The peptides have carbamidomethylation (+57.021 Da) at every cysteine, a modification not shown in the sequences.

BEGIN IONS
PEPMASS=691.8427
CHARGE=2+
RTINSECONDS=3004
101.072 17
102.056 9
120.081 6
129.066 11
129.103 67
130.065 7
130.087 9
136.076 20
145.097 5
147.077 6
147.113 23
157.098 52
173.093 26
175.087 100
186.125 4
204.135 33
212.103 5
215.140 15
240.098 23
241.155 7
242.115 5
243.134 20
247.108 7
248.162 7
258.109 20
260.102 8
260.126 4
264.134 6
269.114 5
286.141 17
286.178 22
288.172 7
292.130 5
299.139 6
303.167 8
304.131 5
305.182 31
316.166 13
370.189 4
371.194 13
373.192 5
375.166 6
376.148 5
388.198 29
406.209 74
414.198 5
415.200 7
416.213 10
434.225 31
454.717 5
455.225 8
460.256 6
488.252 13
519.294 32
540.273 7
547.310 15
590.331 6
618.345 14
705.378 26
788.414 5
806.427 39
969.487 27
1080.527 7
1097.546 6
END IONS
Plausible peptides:
1. [+43.0058]-LEQYTSAIEGTK: very strong
Chemical formula: C59H95N15O23; Calculated mass: 1381.6725 Da; Share of listed intensity explained: 44%; Bonds covered: 11 of 11; From protein: Caldesmon (CALD1, Q05682); Location: 679-690; Species: Homo sapiens; Precursor neutral mass: 1381.671 Da
What each peak is: 101.07 immonium Q | 102.06 immonium E | 129.10 a1+ | 130.09 y1-NH3+ | 136.08 immonium Y | 147.11 y1+ | 157.10 b1+ | 242.12 int TSA-H2O | 248.16 y2+ | 260.13 int TSA | 286.14 b2+ | 305.18 y3+ | 371.19 int AIEG | 414.20 b3+ | 416.21 y4-H2O+ | 434.23 y4+ | 540.27 y10-H2O++ | 547.31 y5+ | 618.35 y6+ | 705.38 y7+ | 788.41 y8-H2O+ | 806.43 y8+ | 969.49 y9+ | 1080.53 y10-NH3+ | 1097.55 y10+

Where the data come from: This sample is of Homo sapiens origin. The digest was prepared with trypsin. Peptide fragmentation: HCD.